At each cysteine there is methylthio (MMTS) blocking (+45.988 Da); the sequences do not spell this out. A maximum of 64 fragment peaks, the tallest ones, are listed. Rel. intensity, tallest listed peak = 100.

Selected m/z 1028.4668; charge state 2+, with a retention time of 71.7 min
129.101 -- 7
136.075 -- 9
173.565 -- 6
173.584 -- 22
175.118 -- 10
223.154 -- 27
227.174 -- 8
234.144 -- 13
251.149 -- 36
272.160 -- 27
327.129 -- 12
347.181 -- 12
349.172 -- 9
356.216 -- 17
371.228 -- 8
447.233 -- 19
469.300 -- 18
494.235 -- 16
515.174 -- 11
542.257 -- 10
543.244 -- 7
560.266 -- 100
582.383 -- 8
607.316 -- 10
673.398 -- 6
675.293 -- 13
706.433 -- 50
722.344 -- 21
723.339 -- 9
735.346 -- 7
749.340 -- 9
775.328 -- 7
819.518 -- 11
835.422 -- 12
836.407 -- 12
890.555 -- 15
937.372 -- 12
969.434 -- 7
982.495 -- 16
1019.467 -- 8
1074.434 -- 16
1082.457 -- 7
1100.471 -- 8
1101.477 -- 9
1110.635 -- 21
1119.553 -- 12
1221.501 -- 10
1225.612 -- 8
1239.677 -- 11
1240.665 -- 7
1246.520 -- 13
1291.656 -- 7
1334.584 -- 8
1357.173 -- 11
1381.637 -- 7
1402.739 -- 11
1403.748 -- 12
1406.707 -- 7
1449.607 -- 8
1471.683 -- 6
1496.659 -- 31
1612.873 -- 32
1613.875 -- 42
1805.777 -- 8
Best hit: HLNEIDLFHCIDPNDSK
P(correct): 99%
Molecular formula: C88H134N24O29S2; Mass error: +0.0 ppm; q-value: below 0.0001; Observed mass: 2054.919 Da; Residues the ladder does not order: H1-L2, N3-E4, C10-I11, P13-N14, S16-K17
Fragment ions:
- y1-18, 129.101
- a2, 223.154
- y2, 234.144
- b2, 251.149
- internal-DPN, 327.129
- b3-18, 347.181
- y3, 349.172
- b4, 494.235
- internal-HCID, 515.174
- y5-18, 542.257
- y5-17, 543.244
- y5, 560.266
- b5, 607.316
- y6, 675.293
- b6, 722.344
- b7, 835.422
- y8, 937.372
- b8, 982.495
- precursor-18^2, 1019.467
- y9, 1074.434
- b9, 1119.553
- y10, 1221.501
- y11, 1334.584
- b11, 1381.637
- y12, 1449.607
- b12, 1496.659
- y15, 1805.777

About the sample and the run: The sample comes from Mus musculus. Lacrimal glands lysed in 8 M urea buffer, sonicated; 200 µg protein digested with trypsin/Lys-C on S-Trap; nanoLC (C18, 120 min gradient) on Orbitrap Fusion, DDA top-20 HCD, label-free quantitation. Conditions of this sample: material: lacrimal gland; strain: NOR/LtJ (NOD-derived); health: Sjögren's disease model (dry eye); time: 38 weeks of age; extract: urea lysate, S-Trap tryptic digest. Protease: trypsin. The instrument was Orbitrap Fusion ETD, and the fragmentation method was HCD.